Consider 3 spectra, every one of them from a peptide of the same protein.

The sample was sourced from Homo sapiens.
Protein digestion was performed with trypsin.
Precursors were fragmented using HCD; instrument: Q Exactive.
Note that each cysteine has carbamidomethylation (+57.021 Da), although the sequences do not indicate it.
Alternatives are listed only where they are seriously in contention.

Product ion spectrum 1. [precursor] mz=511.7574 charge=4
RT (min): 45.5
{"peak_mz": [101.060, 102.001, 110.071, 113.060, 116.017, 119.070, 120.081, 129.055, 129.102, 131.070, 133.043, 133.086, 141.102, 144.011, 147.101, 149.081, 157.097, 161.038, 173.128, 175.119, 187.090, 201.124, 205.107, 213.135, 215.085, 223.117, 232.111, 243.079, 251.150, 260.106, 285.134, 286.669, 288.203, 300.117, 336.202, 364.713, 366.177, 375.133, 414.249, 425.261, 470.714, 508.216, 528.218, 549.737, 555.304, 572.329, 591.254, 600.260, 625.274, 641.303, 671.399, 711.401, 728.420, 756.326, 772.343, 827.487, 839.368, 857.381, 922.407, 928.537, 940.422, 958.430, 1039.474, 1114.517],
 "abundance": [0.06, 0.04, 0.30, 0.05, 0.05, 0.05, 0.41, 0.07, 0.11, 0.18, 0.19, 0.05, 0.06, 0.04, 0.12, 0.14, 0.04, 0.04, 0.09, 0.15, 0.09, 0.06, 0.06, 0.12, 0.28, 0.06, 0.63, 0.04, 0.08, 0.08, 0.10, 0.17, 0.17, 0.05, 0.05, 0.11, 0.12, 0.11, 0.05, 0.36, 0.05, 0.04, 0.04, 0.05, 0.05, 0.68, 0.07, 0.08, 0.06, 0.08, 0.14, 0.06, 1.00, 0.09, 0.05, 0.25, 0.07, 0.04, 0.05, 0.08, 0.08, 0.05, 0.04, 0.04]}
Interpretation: CVDLHFQDTTVGVFHLR - very strong
Peaks accounted for:
m/z 728.420: y6
m/z 572.329: y4
m/z 232.111: a2
m/z 120.081: imm. F
m/z 425.261: y3
m/z 110.071: imm. H
m/z 827.487: y7
m/z 133.043: a1
m/z 288.203: y2
m/z 286.669: y4++
m/z 175.119: y1
m/z 671.399: y5
m/z 366.177: internal DLH
m/z 213.135: y3++
m/z 364.713: y6++
m/z 375.133: b3
m/z 129.102: internal VG-CO
m/z 285.134: internal HF
m/z 173.128: internal TV-CO
m/z 251.150: internal LH
m/z 928.537: y8
m/z 600.260: b10-H2O++
m/z 260.106: b2
m/z 625.274: b5
m/z 201.124: internal TV
m/z 555.304: y4-NH3
m/z 336.202: y5++
m/z 549.737: b9-H2O++
m/z 414.249: y7++
m/z 772.343: b6
m/z 508.216: b8++
m/z 528.218: internal HFQD
m/z 157.097: internal VG

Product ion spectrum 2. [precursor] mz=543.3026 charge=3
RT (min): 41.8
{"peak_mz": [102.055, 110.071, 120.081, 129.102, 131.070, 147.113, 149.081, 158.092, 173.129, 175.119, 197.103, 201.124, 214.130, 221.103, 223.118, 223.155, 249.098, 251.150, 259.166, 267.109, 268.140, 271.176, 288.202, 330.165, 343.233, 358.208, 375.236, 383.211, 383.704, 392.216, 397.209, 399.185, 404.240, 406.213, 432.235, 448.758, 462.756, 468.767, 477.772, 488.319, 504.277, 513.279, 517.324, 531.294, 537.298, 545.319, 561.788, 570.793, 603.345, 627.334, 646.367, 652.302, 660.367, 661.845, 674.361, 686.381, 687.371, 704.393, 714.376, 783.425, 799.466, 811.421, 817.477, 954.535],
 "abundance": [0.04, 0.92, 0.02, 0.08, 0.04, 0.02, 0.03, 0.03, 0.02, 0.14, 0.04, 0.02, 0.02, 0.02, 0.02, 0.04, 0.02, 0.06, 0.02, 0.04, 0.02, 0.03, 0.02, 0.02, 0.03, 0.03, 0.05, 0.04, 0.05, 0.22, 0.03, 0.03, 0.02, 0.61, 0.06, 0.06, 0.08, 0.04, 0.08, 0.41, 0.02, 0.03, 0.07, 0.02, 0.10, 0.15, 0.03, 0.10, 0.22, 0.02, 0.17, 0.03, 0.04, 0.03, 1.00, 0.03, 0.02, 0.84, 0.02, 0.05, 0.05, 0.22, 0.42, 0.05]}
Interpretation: GRAFLEHLTDLSIR - very strong
Peaks accounted for:
m/z 674.361: b6
m/z 110.071: imm. H
m/z 704.393: y6
m/z 406.213: b7++
m/z 817.477: y7
m/z 488.319: y4
m/z 811.421: b7
m/z 603.345: y5
m/z 646.367: a6
m/z 545.319: b5
m/z 175.119: y1
m/z 537.298: parent-H2O+++
m/z 570.793: b10++
m/z 477.772: y8++
m/z 462.756: b8++
m/z 517.324: a5
m/z 432.235: b4
m/z 251.150: internal HL
m/z 799.466: y7-H2O
m/z 375.236: y3
m/z 783.425: a7
m/z 954.535: y8
m/z 223.155: internal HL-CO
m/z 102.055: imm. E
m/z 197.103: b2-NH3
m/z 468.767: y8-H2O++
m/z 267.109: internal EH
m/z 686.381: y6-H2O
m/z 271.176: y2-NH3
m/z 661.845: b12-H2O++
m/z 358.208: y3-NH3
m/z 561.788: b10-H2O++
m/z 397.209: b7-H2O++
m/z 513.279: b9++
m/z 158.092: y1-NH3
m/z 214.130: b2
m/z 249.098: internal EH-H2O
m/z 201.124: internal LS
m/z 504.277: b9-H2O++
m/z 687.371: y6-NH3
m/z 288.202: y2
m/z 173.129: internal LS-CO
m/z 268.140: b3-NH3
m/z 120.081: imm. F
m/z 330.165: internal LTD
m/z 404.240: a4
m/z 627.334: b11++

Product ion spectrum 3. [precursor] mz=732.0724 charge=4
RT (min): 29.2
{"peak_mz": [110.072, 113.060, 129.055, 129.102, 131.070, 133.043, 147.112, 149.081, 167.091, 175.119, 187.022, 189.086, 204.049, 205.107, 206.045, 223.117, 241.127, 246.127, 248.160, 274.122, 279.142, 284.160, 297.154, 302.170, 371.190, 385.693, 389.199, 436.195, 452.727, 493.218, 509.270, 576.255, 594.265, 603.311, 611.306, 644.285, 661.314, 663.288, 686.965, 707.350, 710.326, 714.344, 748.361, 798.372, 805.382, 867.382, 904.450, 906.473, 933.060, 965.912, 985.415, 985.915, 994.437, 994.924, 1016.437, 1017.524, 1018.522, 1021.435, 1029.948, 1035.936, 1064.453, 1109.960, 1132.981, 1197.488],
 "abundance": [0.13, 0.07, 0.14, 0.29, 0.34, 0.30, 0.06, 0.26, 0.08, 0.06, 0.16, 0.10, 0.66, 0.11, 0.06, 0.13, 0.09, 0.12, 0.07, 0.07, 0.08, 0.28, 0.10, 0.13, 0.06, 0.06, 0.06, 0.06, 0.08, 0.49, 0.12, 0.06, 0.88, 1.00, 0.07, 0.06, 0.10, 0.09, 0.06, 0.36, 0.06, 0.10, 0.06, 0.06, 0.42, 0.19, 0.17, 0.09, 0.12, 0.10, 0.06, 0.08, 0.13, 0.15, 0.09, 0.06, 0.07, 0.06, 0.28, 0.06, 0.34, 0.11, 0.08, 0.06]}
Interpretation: KCLCVHGTCNNRIDSDGACLTGTCR - very strong
Peaks accounted for:
m/z 594.265: y5
m/z 493.218: y4
m/z 707.350: y6
m/z 1064.453: y19++
m/z 133.043: imm. C(cam)
m/z 1029.948: b18++
m/z 867.382: y7
m/z 110.072: imm. H
m/z 994.437: b17++
m/z 933.060: y24+++
m/z 1109.960: b19++
m/z 965.912: b16++
m/z 661.314: b5
m/z 663.288: b17+++
m/z 985.915: b17-NH3++
m/z 1132.981: y20++
m/z 1197.488: y11
m/z 576.255: y5-H2O
m/z 436.195: y3
m/z 644.285: b16+++
m/z 1021.435: b18-NH3++
m/z 686.965: b18+++
m/z 798.372: b6
m/z 985.415: y17++
m/z 175.119: y1
m/z 1035.936: y18++

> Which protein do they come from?
Stabilin-2 (STAB2, Q8WWQ8).